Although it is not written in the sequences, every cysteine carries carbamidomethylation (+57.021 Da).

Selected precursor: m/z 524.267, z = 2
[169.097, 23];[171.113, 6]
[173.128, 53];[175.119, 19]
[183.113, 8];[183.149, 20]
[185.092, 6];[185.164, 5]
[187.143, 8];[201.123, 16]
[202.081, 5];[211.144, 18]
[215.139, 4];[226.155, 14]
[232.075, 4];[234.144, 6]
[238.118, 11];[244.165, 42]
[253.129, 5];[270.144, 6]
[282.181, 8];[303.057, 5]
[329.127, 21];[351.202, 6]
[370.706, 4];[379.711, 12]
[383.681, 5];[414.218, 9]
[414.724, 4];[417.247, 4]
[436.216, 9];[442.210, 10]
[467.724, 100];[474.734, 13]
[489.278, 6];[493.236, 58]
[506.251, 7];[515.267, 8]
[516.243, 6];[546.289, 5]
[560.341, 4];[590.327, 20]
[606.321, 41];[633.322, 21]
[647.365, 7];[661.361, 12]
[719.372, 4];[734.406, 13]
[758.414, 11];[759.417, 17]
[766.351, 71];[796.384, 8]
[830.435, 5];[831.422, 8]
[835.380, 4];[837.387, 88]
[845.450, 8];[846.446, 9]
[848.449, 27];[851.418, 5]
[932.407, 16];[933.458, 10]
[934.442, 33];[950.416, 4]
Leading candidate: LPACLGSSSR
Estimated confidence: almost certain, 99%
Other possibilities: n/a
Elemental formula: C42H74N14O15S; Monoisotopic mass: 1046.5179 Da; Share of listed intensity explained: 54%; Bonds covered: 7 of 9; Order taken from the database: none
Ions assigned: int. PA 169.10; int. LG 171.11; y1 175.12; a2 183.15; b2 211.14; int. AC 232.08; y5-H2O++ 238.12; b3 282.18; int. PAC 329.13; y7++ 383.68; a4 414.22; y4 436.22; b4 442.21; y9++ 467.72; y5 493.24; y6 606.32; y7 766.35; y8 837.39; y9 934.44

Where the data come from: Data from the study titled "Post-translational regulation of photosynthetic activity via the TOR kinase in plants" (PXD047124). The sample material stems from Nicotiana benthamiana. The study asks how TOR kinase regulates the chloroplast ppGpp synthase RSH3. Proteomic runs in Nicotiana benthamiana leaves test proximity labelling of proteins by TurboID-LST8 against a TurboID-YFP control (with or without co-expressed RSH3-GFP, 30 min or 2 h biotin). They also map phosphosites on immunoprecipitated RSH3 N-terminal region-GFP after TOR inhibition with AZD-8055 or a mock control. Sample details: material: leaf; treatment: biotin labelling; extract: streptavidin enrichment of biotinylated proteins. Protease: trypsin. Data were collected with HCD fragmentation on Q Exactive.